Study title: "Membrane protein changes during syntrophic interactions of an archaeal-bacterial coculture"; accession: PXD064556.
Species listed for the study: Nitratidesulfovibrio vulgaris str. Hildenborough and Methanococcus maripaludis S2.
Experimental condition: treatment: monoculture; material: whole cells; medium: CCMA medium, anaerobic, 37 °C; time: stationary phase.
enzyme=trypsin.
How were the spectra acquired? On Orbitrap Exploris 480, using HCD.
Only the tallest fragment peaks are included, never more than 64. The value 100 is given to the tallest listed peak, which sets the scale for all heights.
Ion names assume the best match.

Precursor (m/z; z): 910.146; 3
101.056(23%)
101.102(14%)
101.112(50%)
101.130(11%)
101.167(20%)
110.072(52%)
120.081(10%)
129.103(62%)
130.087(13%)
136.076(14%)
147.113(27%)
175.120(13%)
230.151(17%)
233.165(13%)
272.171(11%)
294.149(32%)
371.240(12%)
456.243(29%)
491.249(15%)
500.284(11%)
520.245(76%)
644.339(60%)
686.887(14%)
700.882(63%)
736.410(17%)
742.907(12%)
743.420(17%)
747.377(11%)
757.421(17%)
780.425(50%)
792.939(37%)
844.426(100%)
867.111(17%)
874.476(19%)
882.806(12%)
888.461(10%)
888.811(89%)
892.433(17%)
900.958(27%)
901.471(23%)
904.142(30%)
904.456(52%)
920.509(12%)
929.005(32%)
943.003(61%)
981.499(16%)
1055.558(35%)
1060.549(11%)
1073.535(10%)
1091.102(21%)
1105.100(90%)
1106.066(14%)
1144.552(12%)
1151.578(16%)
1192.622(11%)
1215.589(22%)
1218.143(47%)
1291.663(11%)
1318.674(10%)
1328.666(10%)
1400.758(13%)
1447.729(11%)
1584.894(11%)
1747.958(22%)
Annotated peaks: 147.113 -> y1 | 294.149 -> y2 | 520.245 -> y4 | 747.377 -> y7 | 844.426 -> y8 | 981.499 -> y9 | 491.249 -> y9²⁺ | 1144.552 -> y10 | 1215.589 -> y11 | 1328.666 -> y12 | 1060.549 -> b9 | 644.339 -> b11²⁺ | 1400.758 -> b12 | 700.882 -> b12²⁺ | 757.421 -> b13²⁺ | 1584.894 -> b14 | 792.939 -> b14²⁺ | 1747.958 -> b15 | 874.476 -> b15²⁺ | 943.003 -> b16²⁺ | 1055.558 -> b19²⁺ | 1105.100 -> b20²⁺ | 1218.143 -> b22²⁺ | 1291.663 -> b23²⁺ | 129.103 -> y1-H2O | 130.087 -> y1-NH3 | 230.151 -> y2-CH4SO | 780.425 -> y8-CH4SO | 371.240 -> b3-H2O | 233.165 -> a2 | 888.811 -> p-CH4SO³⁺ | 904.142 -> p-H2O³⁺ | 110.072 -> imm H | 120.081 -> imm F | 136.076 -> imm Y
ID: IFKDLGRDDLNIIAYHPGAVPEM(+15.99)K (99%)
Elemental formula: C123H194N32O36S | Calculated mass: 2727.4054 Da | Bonds covered: 12 of 23 | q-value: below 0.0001 | Organism: Methanococcus maripaludis | Residues the ladder does not order: I1-D9, L10-N11, G18-A19, P21-E22